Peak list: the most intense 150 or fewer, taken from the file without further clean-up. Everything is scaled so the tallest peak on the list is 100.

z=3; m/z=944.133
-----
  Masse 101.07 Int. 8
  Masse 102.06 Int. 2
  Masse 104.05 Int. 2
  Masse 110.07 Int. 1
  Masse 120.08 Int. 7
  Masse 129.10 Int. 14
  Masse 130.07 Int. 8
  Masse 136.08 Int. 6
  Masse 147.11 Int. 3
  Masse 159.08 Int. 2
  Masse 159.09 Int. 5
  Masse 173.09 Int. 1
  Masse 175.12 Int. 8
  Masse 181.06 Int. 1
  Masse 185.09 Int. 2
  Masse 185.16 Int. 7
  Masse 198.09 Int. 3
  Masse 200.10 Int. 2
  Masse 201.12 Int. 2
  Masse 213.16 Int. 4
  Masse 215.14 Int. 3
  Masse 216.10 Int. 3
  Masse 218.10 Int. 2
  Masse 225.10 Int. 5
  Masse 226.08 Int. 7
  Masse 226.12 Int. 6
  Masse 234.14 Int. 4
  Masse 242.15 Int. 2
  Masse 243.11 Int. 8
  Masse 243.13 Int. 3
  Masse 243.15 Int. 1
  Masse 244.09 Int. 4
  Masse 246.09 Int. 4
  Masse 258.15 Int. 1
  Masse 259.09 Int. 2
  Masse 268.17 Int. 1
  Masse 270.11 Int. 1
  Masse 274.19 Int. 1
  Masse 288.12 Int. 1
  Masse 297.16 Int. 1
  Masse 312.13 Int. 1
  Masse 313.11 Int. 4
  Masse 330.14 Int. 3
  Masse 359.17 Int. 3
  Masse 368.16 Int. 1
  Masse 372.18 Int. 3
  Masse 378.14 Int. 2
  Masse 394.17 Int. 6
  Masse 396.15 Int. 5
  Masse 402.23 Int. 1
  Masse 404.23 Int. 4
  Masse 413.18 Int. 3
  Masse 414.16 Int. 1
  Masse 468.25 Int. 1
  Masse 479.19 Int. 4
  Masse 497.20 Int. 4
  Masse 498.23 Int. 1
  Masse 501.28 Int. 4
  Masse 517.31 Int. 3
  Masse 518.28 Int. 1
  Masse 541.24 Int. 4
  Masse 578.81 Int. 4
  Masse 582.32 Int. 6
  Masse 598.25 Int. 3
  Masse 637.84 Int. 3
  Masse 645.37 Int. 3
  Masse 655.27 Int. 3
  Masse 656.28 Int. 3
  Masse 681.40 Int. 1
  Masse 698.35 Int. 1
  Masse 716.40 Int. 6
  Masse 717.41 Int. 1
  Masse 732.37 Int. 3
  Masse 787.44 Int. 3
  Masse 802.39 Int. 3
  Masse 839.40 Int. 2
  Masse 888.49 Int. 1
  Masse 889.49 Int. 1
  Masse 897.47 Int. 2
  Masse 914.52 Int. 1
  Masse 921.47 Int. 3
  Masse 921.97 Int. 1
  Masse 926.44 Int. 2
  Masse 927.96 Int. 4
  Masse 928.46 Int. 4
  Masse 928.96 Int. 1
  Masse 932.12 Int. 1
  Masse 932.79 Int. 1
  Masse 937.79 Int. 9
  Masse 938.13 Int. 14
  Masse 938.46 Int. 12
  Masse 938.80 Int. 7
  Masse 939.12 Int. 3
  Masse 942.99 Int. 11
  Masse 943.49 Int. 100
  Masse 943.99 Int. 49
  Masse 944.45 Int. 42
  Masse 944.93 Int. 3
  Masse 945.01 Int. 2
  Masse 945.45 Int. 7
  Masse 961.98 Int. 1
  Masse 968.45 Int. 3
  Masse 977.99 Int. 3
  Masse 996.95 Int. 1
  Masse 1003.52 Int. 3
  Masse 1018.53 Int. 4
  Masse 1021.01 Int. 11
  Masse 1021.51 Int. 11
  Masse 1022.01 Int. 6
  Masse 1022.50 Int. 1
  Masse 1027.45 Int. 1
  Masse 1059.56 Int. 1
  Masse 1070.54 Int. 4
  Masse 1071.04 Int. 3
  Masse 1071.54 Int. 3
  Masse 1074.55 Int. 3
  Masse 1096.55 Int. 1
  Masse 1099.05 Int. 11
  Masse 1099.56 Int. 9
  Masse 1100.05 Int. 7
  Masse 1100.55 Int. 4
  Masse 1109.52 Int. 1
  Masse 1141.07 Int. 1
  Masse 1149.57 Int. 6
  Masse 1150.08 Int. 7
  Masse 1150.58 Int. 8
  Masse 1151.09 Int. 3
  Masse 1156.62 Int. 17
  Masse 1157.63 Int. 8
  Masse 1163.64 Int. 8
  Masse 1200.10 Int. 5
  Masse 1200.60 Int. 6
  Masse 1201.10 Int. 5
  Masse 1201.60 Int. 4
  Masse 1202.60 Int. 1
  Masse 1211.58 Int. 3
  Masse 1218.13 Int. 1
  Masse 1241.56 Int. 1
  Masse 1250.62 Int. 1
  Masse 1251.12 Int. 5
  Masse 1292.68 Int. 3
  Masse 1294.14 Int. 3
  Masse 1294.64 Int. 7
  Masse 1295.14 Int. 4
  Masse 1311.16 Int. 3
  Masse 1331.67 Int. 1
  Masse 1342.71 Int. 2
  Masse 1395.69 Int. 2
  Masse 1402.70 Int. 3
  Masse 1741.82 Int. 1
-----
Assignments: 147.11 (y1 +K); 234.14 (y2 +S); 394.17 (y3 +C[Carbamidomethyl]); 541.24 (y4 +F); 839.40 (y7 +GQI); 968.45 (y8 +E); 1096.55 (y9 +K); 1211.58 (y10 +D); 1395.69 (y12 +AL); 698.35 (y12++); 1741.82 (y15 +MNT); 927.96 (y16++ +I); 1021.01 (y18++ +SV); 1070.54 (y19++ +V); 1099.05 (y20++ +G); 1149.57 (y21++ +T); 1200.10 (y22++ +T); 1250.62 (y23++ +T); 1294.14 (y24++ +S); 243.11 (b2 +QN); 330.14 (b3 +S); 129.10 (y1-H2O); 1141.07 (y21-NH3++); 225.10 (b2-H2O); 226.08 (b2-NH3); 312.13 (b3-H2O); 313.11 (b3-NH3); 413.18 (b4-H2O); 414.16 (b4-NH3); 101.07 (a1); 937.79 (precursor-H2O+++); 258.15 (TGV internal); 359.17 (IMN internal); 102.06 (imm E); 104.05 (imm M); 120.08 (imm F); 928.46 (y16++ 13C); 928.96 (y16++ 13C2); 938.13 (precursor-H2O+++ 13C); 938.46 (precursor-H2O+++ 13C2); 938.80 (precursor-H2O+++ 13C3); 1021.51 (y18++ 13C); 1022.01 (y18++ 13C2); 1022.50 (y18++ 13C3); 1071.04 (y19++ 13C); 1071.54 (y19++ 13C2); 1099.56 (y20++ 13C); 1100.05 (y20++ 13C2); 1100.55 (y20++ 13C3); 1150.08 (y21++ 13C); 1150.58 (y21++ 13C2); 1151.09 (y21++ 13C3); 1200.60 (y22++ 13C); 1201.10 (y22++ 13C2); 1201.60 (y22++ 13C3); 1251.12 (y23++ 13C); 1294.64 (y24++ 13C); 1295.14 (y24++ 13C2)
Matches:
#1 QNSTTTGVSVIMNTALDKEGQIFC[Carbamidomethyl]SK isolated at M+1 (confidence 90%)
Calculated monoisotopic mass: 2828.3684 Da; Matched intensity: 38%; Source protein: Serine/threonine-protein kinase DCLK2 (DCLK2, Q8N568); Species: Homo sapiens; Observed mass: 2829.377 Da (M+1 peak)

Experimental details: Organism(s): Homo sapiens. Experimental condition: method: strong cation exchange fractionation; extract: strong cation exchange peptide fraction; fraction: SCX fraction 5. Peptides were generated by digestion with trypsin. Fragmentation = HCD.